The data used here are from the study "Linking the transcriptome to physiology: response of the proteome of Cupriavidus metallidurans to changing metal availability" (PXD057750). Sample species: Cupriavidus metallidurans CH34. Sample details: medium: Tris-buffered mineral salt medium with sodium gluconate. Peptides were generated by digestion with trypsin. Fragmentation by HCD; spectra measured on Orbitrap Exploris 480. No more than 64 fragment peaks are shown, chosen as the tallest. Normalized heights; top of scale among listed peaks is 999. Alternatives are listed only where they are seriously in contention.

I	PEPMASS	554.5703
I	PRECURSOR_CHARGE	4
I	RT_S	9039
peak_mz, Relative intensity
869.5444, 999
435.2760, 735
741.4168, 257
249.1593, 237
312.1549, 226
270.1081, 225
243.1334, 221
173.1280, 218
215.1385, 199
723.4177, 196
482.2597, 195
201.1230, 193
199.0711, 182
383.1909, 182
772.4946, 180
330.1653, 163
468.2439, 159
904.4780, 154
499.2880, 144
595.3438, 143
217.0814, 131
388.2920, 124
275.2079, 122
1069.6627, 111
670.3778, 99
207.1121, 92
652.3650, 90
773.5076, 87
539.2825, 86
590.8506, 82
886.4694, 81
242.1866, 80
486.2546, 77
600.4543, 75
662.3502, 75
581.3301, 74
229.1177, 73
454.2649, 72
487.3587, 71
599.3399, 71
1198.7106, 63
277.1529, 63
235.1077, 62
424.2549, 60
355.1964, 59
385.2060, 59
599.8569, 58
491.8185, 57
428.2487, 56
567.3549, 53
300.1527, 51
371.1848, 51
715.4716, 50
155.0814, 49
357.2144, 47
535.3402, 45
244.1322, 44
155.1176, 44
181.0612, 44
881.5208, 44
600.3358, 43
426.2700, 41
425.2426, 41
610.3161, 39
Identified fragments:
  275.2079 y2 +KK
  388.2920 y3 +L
  487.3587 y4 +V
  715.4716 y6 +DL
  772.4946 y7 +G
  869.5444 y8 +P
  435.2760 y8++
  491.8185 y9++ +L
  1069.6627 y10 +S
  535.3402 y10++
  1198.7106 y11 +E
  599.8569 y11++
  243.1334 b2 +EL
  486.2546 b4 +KD
  599.3399 b5 +I
  670.3778 b6 +A
  741.4168 b7 +A
  904.4780 b8 +Y
  426.2700 y8-H2O++
  590.8506 y11-H2O++
  468.2439 b4-H2O
  581.3301 b5-H2O
  652.3650 b6-H2O
  886.4694 b8-H2O
  215.1385 a2
  155.0814 int(PG)
  173.1280 int(SL-CO)
  199.0711 int(ES-H2O)
  201.1230 int(SL)
  207.1121 int(AY-CO)
  217.0814 int(ES)
  229.1177 int(DI)
  235.1077 int(AY)
  242.1866 int(LK)
  249.1593 int(YI-CO)
  270.1081 int(PGD)
  277.1529 int(YI)
  312.1549 int(IES-H2O)
  330.1653 int(IES)
  355.1964 int(SLPG)
  357.2144 int(LKD)
  383.1909 int(LPGD)
  385.2060 int(GDLV)
  428.2487 int(KDIA)
  482.2597 int(PGDLV)
  595.3438 int(PGDLVL)
Top hit: ELKDIAAYIESLPGDLVLKK
Est. probability: 99%
Modifications: none
Chemical formula: C102H171N23O31
Matched intensity: 85%
Bonds covered: 15 of 19
Source protein: Cytochrome c553 (Rmet_0988, Q1LPQ2)
Position in protein: 113-132
Protein's organism: Cupriavidus metallidurans
Neutral mass: 2214.252 Da
Residues the ladder does not order: E1-L2, K3-D4, D15-L16